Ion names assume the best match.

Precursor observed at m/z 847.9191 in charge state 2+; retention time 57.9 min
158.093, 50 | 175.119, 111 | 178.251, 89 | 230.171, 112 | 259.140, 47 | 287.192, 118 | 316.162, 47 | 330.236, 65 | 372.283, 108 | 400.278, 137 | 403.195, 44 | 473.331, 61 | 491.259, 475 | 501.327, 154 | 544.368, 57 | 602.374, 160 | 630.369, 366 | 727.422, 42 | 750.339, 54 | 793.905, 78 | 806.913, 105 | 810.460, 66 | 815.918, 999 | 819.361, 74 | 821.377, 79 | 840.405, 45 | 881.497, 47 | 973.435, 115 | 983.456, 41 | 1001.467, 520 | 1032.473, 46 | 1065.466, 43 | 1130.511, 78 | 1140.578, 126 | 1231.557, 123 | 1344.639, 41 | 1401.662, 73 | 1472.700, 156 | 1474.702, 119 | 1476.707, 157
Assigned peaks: 175.119 y1, 491.259 y5, 750.339 y8, 821.377 y9, 1065.466 y11, 287.192 b1, 400.278 b2, 501.327 b3, 630.369 b4, 727.422 b5, 158.093 y1-NH3, 259.140 y2-NH3, 316.162 y3-NH3, 403.195 y4-NH3, 1001.467 y11-CH4SO, 1130.511 y12-CH4SO, 1231.557 y13-CH4SO, 810.460 b6-CH4SO, 881.497 b7-CH4SO, 1140.578 b10-CH4SO, 1344.639 b12-H2O, 1401.662 b13-H2O, 372.283 a2, 473.331 a3, 602.374 a4, 815.918 p-CH4SO++, 230.171 whole tag
Interpretation: (+229.16)-GLTEPM(+15.99)AGSDASGTR (prob. 98%)
Molecular formula: C65[13C]4H116N19[15N]O27S | Precursor error: +5.5 ppm | Cleavages seen: 9 of 14 | Source protein: Acyl-CoA dehydrogenase domain protein (Dhaf_2863, B8FXG7) | Location: 124-138 | Protein's organism: Desulfitobacterium hafniense | Observed mass: 1693.824 Da | Residues the ladder does not order: G8-D10, A11-T14

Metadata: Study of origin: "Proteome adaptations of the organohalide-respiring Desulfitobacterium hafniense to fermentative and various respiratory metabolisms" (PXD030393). Material from Desulfitobacterium hafniense DCB-2 was analysed. Sample conditions: strain: DCB-2; material: cells; extract: OFF-Gel peptide fraction; fraction: 01. Enzymatic digestion was performed using trypsin. Spectra were acquired by HCD fragmentation; the instrument was Orbitrap Fusion Lumos.